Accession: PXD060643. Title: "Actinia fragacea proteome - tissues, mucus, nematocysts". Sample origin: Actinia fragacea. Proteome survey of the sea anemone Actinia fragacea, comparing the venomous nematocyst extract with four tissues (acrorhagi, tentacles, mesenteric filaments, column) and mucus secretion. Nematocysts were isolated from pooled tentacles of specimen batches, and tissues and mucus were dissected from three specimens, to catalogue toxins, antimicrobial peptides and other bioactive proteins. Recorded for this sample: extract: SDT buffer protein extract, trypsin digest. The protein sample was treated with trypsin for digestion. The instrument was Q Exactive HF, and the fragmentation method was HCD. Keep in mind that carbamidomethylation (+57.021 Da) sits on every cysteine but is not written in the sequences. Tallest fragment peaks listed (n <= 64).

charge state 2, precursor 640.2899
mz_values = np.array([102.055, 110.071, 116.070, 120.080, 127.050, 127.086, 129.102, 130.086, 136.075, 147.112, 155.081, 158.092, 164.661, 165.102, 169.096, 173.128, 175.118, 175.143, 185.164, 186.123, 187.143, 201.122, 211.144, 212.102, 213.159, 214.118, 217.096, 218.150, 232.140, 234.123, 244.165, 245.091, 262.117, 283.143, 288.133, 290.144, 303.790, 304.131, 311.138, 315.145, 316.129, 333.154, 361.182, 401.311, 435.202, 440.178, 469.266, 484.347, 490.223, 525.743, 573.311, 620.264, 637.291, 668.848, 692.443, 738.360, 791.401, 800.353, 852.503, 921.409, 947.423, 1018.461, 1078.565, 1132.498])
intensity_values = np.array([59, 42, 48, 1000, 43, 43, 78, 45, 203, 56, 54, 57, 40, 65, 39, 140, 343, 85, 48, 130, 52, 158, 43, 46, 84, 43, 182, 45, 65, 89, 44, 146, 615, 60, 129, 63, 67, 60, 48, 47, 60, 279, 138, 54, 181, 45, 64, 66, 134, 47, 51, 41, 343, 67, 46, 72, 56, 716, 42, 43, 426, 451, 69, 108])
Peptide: FNAFYFEADR
Match probability: 0.99
Modified residues: none; Molecular formula: C61H78N14O17; Calculated mass: 1278.5669 Da; Explained intensity: 66%; Bond coverage: 9 of 9; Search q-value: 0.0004; Precursor neutral mass: 1278.565 Da; Order taken from the database: none
Assigned peaks: 175.118 is y1 | 290.144 is y2 | 361.182 is y3 | 490.223 is y4 | 637.291 is y5 | 800.353 is y6 | 947.423 is y7 | 1018.461 is y8 | 1132.498 is y9 | 262.117 is b2 | 333.154 is b3 | 158.092 is y1-NH3 | 620.264 is y5-NH3 | 245.091 is b2-NH3 | 315.145 is b3-H2O | 316.129 is b3-NH3 | 234.123 is a2 | 283.143 is FY-CO internal | 311.138 is FY internal | 440.178 is YFE internal | 102.055 is immonium E | 120.080 is immonium F | 136.075 is immonium Y